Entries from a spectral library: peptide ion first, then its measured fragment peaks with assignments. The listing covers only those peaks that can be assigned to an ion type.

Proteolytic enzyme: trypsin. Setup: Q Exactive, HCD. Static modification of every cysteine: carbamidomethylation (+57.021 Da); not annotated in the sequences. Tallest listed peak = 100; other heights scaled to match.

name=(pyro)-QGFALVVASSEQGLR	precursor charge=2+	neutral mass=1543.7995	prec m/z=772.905
| mz | height | Ion |
| ----- | ----- | ----- |
| 120.0808 | 42 | immonium F |
| 143.1179 | 6 | int(VA-CO) |
| 171.1127 | 5 | int(VA) |
| 175.1186 | 12 | y1 |
| 185.1278 | 2 | int(AL) |
| 185.1642 | 3 | int(LV-CO) |
| 213.1593 | 3 | int(LV) |
| 288.1337 | 3 | a3 |
| 316.1287 | 23 | b3 |
| 345.2238 | 7 | y3 |
| 359.1705 | 24 | a4 |
| 387.1657 | 97 | b4 |
| 472.2555 | 24 | a5 |
| 473.2843 | 7 | y4 |
| 500.2495 | 77 | b5 |
| 571.3249 | 6 | a6 |
| 599.3188 | 36 | b6 |
| 602.3242 | 6 | y5 |
| 689.3567 | 15 | y6 |
| 698.3866 | 10 | b7 |
| 769.4183 | 3 | b8 |
| 776.3881 | 37 | y7 |
| 829.4083 | 3 | y8-H2O |
| 847.4255 | 61 | y8 |
| 928.4807 | 4 | y9-H2O |
| 946.4933 | 100 | y9 |
| 1045.5605 | 48 | y10 |
//
Assignment confidence: confident

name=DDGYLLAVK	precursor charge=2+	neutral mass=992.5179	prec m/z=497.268
| mz | height | Ion |
| ----- | ----- | ----- |
| 72.0816 | 96 | immonium V |
| 84.0815 | 11 | immonium K-NH3 |
| 86.0971 | 100 | immonium L/I |
| 88.0399 | 12 | a1 |
| 129.1022 | 17 | y1-H2O |
| 130.0865 | 8 | y1-NH3 |
| 136.0757 | 30 | immonium Y |
| 143.1179 | 16 | int(AV-CO) |
| 147.1127 | 16 | y1 |
| 171.1124 | 6 | int(AV) |
| 199.1803 | 7 | int(LL-CO) |
| 203.0662 | 19 | a2 |
| 227.1753 | 4 | int(LL) |
| 231.0612 | 19 | b2 |
| 246.1810 | 7 | y2 |
| 288.0833 | 10 | b3 |
| 298.2115 | 5 | int(LLA) |
| 317.2186 | 13 | y3 |
| 334.1758 | 5 | int(GYL) |
| 430.3018 | 11 | y4 |
| 543.3862 | 18 | y5 |
| 706.4525 | 5 | y6 |
| 763.4701 | 17 | y7 |
//
Assignment confidence: confident

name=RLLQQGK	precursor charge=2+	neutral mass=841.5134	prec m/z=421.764
| mz | height | Ion |
| ----- | ----- | ----- |
| 84.0450 | 27 | immonium Q-NH3 |
| 84.0814 | 80 | immonium K-NH3 |
| 86.0970 | 86 | immonium L/I |
| 101.0713 | 35 | immonium Q |
| 129.1023 | 75 | y1-H2O |
| 130.0862 | 39 | y1-NH3 |
| 147.1125 | 43 | y1 |
| 186.1234 | 23 | y2-H2O |
| 204.1344 | 100 | y2 |
| 315.1675 | 10 | y3-NH3 |
| 383.2754 | 17 | b3 |
| 413.2541 | 39 | p-NH3++ |
| 511.3368 | 28 | b4 |
| 696.4153 | 11 | b6 |
//
Assignment confidence: confident

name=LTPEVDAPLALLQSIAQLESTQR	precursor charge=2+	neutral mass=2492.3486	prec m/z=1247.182
| mz | height | Ion |
| ----- | ----- | ----- |
| 175.1184 | 7 | y1 |
| 199.1069 | 4 | int(TP) |
| 227.1019 | 22 | int(PE) |
| 303.1761 | 5 | y2 |
| 326.1699 | 29 | int(PEV) |
| 404.2242 | 7 | y3 |
| 427.2183 | 4 | int(TPEV) |
| 441.1933 | 32 | int(PEVD) |
| 491.2559 | 28 | y4 |
| 508.3476 | 4 | int(PLALL) |
| 512.2341 | 22 | int(PEVDA) |
| 522.2909 | 5 | b5-H2O |
| 540.3016 | 7 | b5 |
| 620.2979 | 23 | y5 |
| 636.4076 | 5 | int(PLALLQ) |
| 637.3156 | 5 | b6-H2O |
| 655.3263 | 4 | b6 |
| 698.3707 | 7 | a7 |
| 708.3538 | 19 | b7-H2O |
| 726.3646 | 22 | b7 |
| 733.3817 | 20 | y6 |
| 861.4404 | 21 | y7 |
| 884.5012 | 10 | y16++ |
| 932.4764 | 43 | y8 |
| 936.4998 | 5 | b9 |
| 989.5264 | 5 | b10-H2O |
| 1007.5381 | 11 | b10 |
| 1045.5594 | 15 | y9 |
| 1102.6156 | 4 | b11-H2O |
| 1120.6217 | 12 | b11 |
| 1131.1056 | 5 | y21-H2O++ |
| 1131.6040 | 8 | y21-NH3++ |
| 1132.5938 | 43 | y10 |
| 1140.1128 | 56 | y21++ |
| 1233.7075 | 7 | b12 |
| 1238.6746 | 6 | p-NH3++ |
| 1243.6309 | 5 | y11-NH3 |
| 1260.6512 | 39 | y11 |
| 1373.7351 | 44 | y12 |
| 1486.8185 | 34 | y13 |
| 1557.8556 | 23 | y14 |
| 1670.9386 | 6 | y15 |
| 1750.9658 | 4 | y16-NH3 |
| 1767.9912 | 100 | y16 |
| 1839.0316 | 19 | y17 |
| 1954.0670 | 24 | y18 |
| 2053.1338 | 5 | y19 |
//
Assignment confidence: confident

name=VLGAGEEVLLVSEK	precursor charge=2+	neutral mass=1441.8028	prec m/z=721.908
| mz | height | Ion |
| ----- | ----- | ----- |
| 101.0712 | 6 | int(GA-CO) |
| 129.0658 | 4 | int(GA) |
| 129.1023 | 14 | y1-H2O |
| 130.0864 | 4 | y1-NH3 |
| 143.1177 | 5 | int(LG-CO) |
| 147.1124 | 7 | y1 |
| 159.1124 | 4 | int(VS-CO) |
| 171.1123 | 9 | int(LG) |
| 185.1647 | 100 | a2 |
| 187.0712 | 6 | int(GE) |
| 187.1077 | 4 | int(VS) |
| 213.1595 | 45 | b2 |
| 242.1491 | 9 | int(LGA) |
| 270.1810 | 36 | b3 |
| 313.2223 | 10 | a4 |
| 315.1300 | 4 | int(GAGE) |
| 341.2173 | 7 | b4 |
| 363.1873 | 32 | y3 |
| 462.2553 | 19 | y4 |
| 575.3411 | 17 | y5 |
| 606.8271 | 5 | y12-H2O++ |
| 628.3285 | 4 | a7 |
| 656.3235 | 9 | b7 |
| 672.3735 | 8 | y13++ |
| 688.4228 | 20 | y6 |
| 755.3940 | 5 | b8 |
| 787.4955 | 15 | y7 |
| 868.4761 | 8 | b9 |
| 916.5328 | 21 | y8 |
| 1045.5785 | 9 | y9 |
| 1102.5977 | 45 | y10 |
| 1173.6338 | 10 | y11 |
| 1230.6562 | 84 | y12 |
| 1343.7408 | 4 | y13 |
//
Assignment confidence: confident

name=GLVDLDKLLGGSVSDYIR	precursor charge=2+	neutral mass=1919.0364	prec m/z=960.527
| mz | height | Ion |
| ----- | ----- | ----- |
| 136.0754 | 6 | immonium Y |
| 143.1176 | 12 | a2 |
| 171.1124 | 15 | b2 |
| 175.1186 | 22 | y1 |
| 244.1281 | 5 | int(DK) |
| 270.1805 | 9 | b3 |
| 288.2023 | 6 | y2 |
| 357.2127 | 5 | a4 |
| 385.2070 | 20 | b4 |
| 443.2127 | 7 | int(VDLD) |
| 451.2660 | 26 | y3 |
| 470.2971 | 14 | a5 |
| 498.2923 | 15 | b5 |
| 585.3275 | 5 | a6 |
| 613.3187 | 15 | b6 |
| 653.3235 | 10 | y5 |
| 654.3708 | 15 | y12++ |
| 711.8825 | 6 | y13++ |
| 741.4147 | 10 | b7 |
| 752.3942 | 6 | y6 |
| 768.4237 | 11 | y14++ |
| 825.9371 | 12 | y15++ |
| 836.4881 | 12 | b8-H2O |
| 839.4235 | 11 | y7 |
| 854.4961 | 49 | b8 |
| 875.4756 | 7 | y16++ |
| 875.9707 | 8 | y16++ 13C |
| 896.4446 | 25 | y8 |
| 951.5211 | 12 | p-H2O++ |
| 953.4666 | 100 | y9 |
| 967.5797 | 35 | b9 |
| 1024.6069 | 8 | b10 |
| 1066.5504 | 83 | y10 |
| 1179.6335 | 57 | y11 |
| 1307.7314 | 19 | y12 |
| 1422.7555 | 24 | y13 |
| 1469.7837 | 7 | b15 |
| 1535.8313 | 4 | y14 |
| 1650.8767 | 7 | y15 |
//
Assignment confidence: confident